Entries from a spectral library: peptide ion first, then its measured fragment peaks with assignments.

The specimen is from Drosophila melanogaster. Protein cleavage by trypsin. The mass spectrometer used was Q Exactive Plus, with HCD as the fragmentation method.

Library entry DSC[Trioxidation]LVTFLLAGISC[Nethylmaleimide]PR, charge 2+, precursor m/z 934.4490
"129.1023","5"; "136.0759","6"; "144.7428","6"; "175.1191","9" y1; "201.1233","6" VT internal; "203.0663","5" b2; "239.1751","6"; "246.1085","7";
"255.1453","6" y2-NH3; "272.0876","10"; "272.1718","20" y2; "354.0602","45" b3; "357.1772","5"; "362.2074","5" TFL internal; "385.1717","26"; "409.2813","7";
"439.1495","31" a4; "467.1443","65" b4; "500.2289","35" y3; "501.1292","5"; "538.2163","10" a5; "550.1815","4"; "566.2126","9" b5; "584.1665","5";
"587.2606","37" y4; "614.2126","4"; "615.2781","4"; "649.2490","6" b6-H2O; "667.2592","7" b6; "697.2516","12"; "700.3456","13" y5; "715.2596","7";
"757.3661","82" y6; "796.3170","8" b7-H2O; "828.4038","82" y7; "941.4874","68" y8; "1054.5708","57" y9; "1201.6392","50" y10; "1302.6877","100" y11; "1401.7573","37" y12
Certainty: 90%

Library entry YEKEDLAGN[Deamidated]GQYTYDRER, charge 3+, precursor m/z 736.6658
"171.1490","6"; "175.1189","8" y1; "224.7523","6"; "230.6351","13" y3++; "240.1340","12" EK-H2O internal; "258.1452","7" EK internal; "265.1184","29" a2; "293.1135","17" b2;
"460.2632","5" y3; "532.2407","4" b4-H2O; "550.2502","11" b4; "556.3042","4"; "593.3284","8"; "594.2759","57" y9++; "633.6230","22"; "639.2977","94" y16+++;
"643.3589","7"; "643.8513","7"; "665.2793","8" b5; "676.3066","15"; "680.3001","24" y11++; "682.3103","14" y17+++; "710.3239","5"; "715.8187","33" y12++;
"724.6591","5"; "730.6619","7" parent-H2O+++; "731.3238","6"; "772.3607","39" y13++; "778.3625","5" b6; "829.8735","66" y14++; "840.4507","5"; "885.3932","17" y15-H2O++;
"894.3951","100" y15++; "949.4521","4"; "949.9355","5" y16-NH3++; "958.4420","55" y16++; "983.0173","6"; "1021.4427","6" b9; "1022.9634","9" y17++; "1096.5807","4"
Certainty: 98%

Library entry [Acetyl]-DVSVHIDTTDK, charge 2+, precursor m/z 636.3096
"97.1694","15"; "101.0714","10"; "110.0718","23" imm(H); "120.0811","11"; "129.1025","57" y1-H2O; "130.0865","21" y1-NH3; "136.0760","12"; "147.1130","45" y1;
"157.1338","9"; "169.0973","9"; "175.1189","18"; "185.1285","12"; "211.1079","18"; "229.1186","100" a2; "239.1030","24" b2-H2O; "243.1093","15";
"244.1658","68"; "257.1134","33" b2; "262.1401","22" y2; "326.1347","42" b3-H2O; "344.1460","17" b3; "415.2069","30" y7++; "425.2035","11" b4-H2O; "464.2352","25" y4;
"508.2571","45" y9++; "515.8256","9"; "557.7919","27" y10++; "579.2620","21" y5; "580.2732","20" b5; "627.3047","50" parent-H2O++; "692.3453","30" y6; "713.3671","10";
"808.3880","16" b7; "829.4058","78" y7; "869.4025","11"; "928.4716","20" y8; "930.5179","10"; "1015.5048","71" y9; "1029.5836","32"; "1125.5118","10" b10
Certainty: 85%